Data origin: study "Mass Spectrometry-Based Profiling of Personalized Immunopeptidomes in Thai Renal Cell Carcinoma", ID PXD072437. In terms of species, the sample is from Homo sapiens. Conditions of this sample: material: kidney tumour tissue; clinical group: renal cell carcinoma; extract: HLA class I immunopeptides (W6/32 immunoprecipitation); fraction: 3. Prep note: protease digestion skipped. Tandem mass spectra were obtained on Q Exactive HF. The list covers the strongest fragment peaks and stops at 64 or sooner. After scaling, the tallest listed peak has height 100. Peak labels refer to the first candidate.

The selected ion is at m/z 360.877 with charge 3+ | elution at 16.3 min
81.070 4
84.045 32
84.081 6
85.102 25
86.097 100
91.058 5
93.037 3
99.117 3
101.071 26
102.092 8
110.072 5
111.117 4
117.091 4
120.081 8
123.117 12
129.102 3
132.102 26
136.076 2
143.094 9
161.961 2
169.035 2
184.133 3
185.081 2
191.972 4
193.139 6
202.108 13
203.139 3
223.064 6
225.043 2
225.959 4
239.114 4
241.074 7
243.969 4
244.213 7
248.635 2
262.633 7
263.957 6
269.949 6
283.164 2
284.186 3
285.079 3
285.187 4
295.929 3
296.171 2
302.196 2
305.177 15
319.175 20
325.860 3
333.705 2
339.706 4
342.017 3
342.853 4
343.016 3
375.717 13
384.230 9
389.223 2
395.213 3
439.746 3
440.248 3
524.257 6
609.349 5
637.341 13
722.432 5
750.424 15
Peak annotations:
  86.097 L/I immonium
  84.045 E-H2O immonium
  101.071 Q immonium
  132.102 y1
  319.175 b5++
  750.424 b6
  375.717 b6++
  637.341 b5
  262.633 b4++
  524.257 b4
  722.432 a6
  609.349 a5
  110.072 H immonium
  239.114 b2
  440.248 b7++ isotope
  203.139 y2
  439.746 b7++
  395.213 b3
Putative peptide: THREILQAL
Reliability: 98%
PTMs: none
Share of listed intensity explained: 55%
Backbone bonds with an ion: 7 of 8
Protein: HEAT repeat-containing protein 6 (HEATR6, Q6AI08)
Residues: 135-143
Protein's organism: Homo sapiens
Stretches of unproven order: T1-H2